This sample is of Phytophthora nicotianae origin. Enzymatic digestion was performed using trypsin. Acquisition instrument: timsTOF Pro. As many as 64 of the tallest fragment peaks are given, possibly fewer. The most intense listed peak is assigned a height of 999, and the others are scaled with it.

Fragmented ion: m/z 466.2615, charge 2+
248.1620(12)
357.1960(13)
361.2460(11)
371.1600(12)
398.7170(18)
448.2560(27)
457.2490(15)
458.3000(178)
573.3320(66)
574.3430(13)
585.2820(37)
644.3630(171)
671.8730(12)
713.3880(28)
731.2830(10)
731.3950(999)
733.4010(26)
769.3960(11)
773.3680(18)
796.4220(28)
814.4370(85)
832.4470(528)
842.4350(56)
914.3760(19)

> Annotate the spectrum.
y2	248.16
y3	361.25
y4	458.30
y5	573.33
y6	644.36
y7	731.40
y8	832.45
y7-H2O	713.39
y7-H2O^2+	357.20
y8-H2O	814.44
int SADP	371.16

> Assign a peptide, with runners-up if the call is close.
VTSADPLTK (prob. 99%)

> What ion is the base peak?
That peak, m/z 731.3950, is y7: the last 7 residues (SADPLTK), charge 1+.

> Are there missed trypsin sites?
Count: 0.